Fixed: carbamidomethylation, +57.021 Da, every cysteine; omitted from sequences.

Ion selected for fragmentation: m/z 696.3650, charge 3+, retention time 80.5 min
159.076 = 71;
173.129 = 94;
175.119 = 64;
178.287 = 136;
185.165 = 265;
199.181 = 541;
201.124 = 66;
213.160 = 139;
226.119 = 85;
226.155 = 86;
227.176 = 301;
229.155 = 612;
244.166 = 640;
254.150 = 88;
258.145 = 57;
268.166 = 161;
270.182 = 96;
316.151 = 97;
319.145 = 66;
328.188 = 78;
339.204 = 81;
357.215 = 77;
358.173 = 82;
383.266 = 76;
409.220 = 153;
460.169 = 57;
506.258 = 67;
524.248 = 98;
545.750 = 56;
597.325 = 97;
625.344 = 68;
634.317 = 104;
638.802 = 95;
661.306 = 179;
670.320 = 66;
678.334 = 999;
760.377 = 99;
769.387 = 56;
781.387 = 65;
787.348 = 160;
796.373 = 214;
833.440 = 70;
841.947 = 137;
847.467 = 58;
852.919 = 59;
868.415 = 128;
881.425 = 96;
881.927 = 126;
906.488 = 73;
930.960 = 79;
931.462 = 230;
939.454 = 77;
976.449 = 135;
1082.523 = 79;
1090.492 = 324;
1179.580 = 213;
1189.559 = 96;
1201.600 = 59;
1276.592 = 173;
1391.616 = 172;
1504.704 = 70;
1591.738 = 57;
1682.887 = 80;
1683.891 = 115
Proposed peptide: IIVGISLDSVNSEVHDSFR, 0.99
Chemical formula: C91H147N25O31
Matched intensity: 38%
Measured neutral mass: 2086.073 Da
Matched peaks:
159.076 = 71 unassigned;
173.129 = 94 unassigned;
175.119 = 64 y1;
178.287 = 136 unassigned;
185.165 = 265 unassigned;
199.181 = 541 a2;
201.124 = 66 unassigned;
213.160 = 139 unassigned;
226.119 = 85 unassigned;
226.155 = 86 unassigned;
227.176 = 301 b2;
229.155 = 612 unassigned;
244.166 = 640 unassigned;
254.150 = 88 unassigned;
258.145 = 57 GIS internal;
268.166 = 161 unassigned;
270.182 = 96 IVG internal;
316.151 = 97 SLD internal;
319.145 = 66 unassigned;
328.188 = 78 unassigned;
339.204 = 81 unassigned;
357.215 = 77 VGIS internal;
358.173 = 82 unassigned;
383.266 = 76 b4;
409.220 = 153 y3;
460.169 = 57 unassigned;
506.258 = 67 unassigned;
524.248 = 98 y4;
545.750 = 56 y9++;
597.325 = 97 unassigned;
625.344 = 68 unassigned;
634.317 = 104 unassigned;
638.802 = 95 y11++;
661.306 = 179 y5;
670.320 = 66 unassigned;
678.334 = 999 unassigned;
760.377 = 99 y6;
769.387 = 56 unassigned;
781.387 = 65 unassigned;
787.348 = 160 unassigned;
796.373 = 214 y14++;
833.440 = 70 unassigned;
841.947 = 137 unassigned;
847.467 = 58 unassigned;
852.919 = 59 y15++;
868.415 = 128 unassigned;
881.425 = 96 y16++;
881.927 = 126 y16++ isotope;
906.488 = 73 unassigned;
930.960 = 79 y17++;
931.462 = 230 unassigned;
939.454 = 77 unassigned;
976.449 = 135 y8;
1082.523 = 79 unassigned;
1090.492 = 324 y9;
1179.580 = 213 unassigned;
1189.559 = 96 y10;
1201.600 = 59 unassigned;
1276.592 = 173 y11;
1391.616 = 172 y12;
1504.704 = 70 y13;
1591.738 = 57 y14;
1682.887 = 80 unassigned;
1683.891 = 115 unassigned

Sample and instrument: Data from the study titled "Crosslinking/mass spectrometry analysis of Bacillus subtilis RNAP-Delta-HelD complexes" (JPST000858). Crosslinking mass spectrometry was used to probe how binding of the delta subunit and HelD reshapes Bacillus subtilis RNA polymerase. RNAP purified from a helD/rpoE deletion strain was assembled alone, with delta, with HelD, or with both. Each complex was crosslinked with sulfo-SDA and analysed unfractionated and as size-exclusion fractions enriched for crosslinked peptides. Recorded for this sample: organism: Bacillus subtilis; material: purified RNA polymerase complex; genotype: RNAP from helD and rpoE (delta) deletion strain; treatment: delta added; extract: unfractionated digest (10%). Proteolytic enzyme: trypsin. The data come from Orbitrap Fusion Lumos.